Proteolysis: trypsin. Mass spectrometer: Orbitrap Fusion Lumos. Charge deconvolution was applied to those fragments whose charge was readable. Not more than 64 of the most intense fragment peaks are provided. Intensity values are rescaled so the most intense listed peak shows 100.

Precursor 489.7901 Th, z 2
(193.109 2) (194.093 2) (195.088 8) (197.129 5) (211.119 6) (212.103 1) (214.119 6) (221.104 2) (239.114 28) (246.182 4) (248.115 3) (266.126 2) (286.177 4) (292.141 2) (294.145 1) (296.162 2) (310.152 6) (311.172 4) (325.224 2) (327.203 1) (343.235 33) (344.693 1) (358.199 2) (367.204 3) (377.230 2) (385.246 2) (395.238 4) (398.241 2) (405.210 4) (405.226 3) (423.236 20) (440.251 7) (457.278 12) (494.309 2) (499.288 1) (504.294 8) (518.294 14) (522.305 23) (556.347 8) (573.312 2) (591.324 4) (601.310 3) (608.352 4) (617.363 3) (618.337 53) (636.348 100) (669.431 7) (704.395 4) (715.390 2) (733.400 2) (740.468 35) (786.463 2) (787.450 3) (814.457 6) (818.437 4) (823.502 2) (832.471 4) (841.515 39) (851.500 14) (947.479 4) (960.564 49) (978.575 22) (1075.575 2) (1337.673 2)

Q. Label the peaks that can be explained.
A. 197.13: internal PV | 211.12: a2 | 212.10: internal NP | 214.12: internal VN | 221.10: b2-H2O | 239.11: b2 | 246.18: y2 | 286.18: internal TAI | 292.14: b3-H2O | 310.15: b3 | 311.17: internal VNP | 325.22: y3-H2O | 327.20: internal IVN | 343.24: y3 | 358.20: b7-H2O²⁺ | 367.20: b7²⁺ | 385.25: internal TAIV | 395.24: a4 | 398.24: internal AIVN | 405.23: b4-H2O | 423.24: b4 | 440.25: y4-NH3 | 457.28: y4 | 494.31: a5 | 504.29: b5-H2O | 522.31: b5 | 556.35: y5 | 608.35: a6 | 618.34: b6-H2O | 636.35: b6 | 669.43: y6 | 715.39: b7-H2O | 733.40: b7 | 740.47: y7 | 814.46: b8-H2O | 823.50: y8-H2O | 832.47: b8 | 841.52: y8 | 978.58: prec

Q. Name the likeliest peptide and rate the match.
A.
1. HTAIVNPVK: confident

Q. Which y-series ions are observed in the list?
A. y2, y3, y4, y5, y6, y7 and y8.

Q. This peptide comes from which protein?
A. Glutamate--tRNA ligase, cytoplasmic (GUS1, P46655), residues 512 to 520.

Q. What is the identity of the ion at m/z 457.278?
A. The peak at m/z 457.278 is assigned to y4, which represents the last 4 residues (NPVK), charge 1+.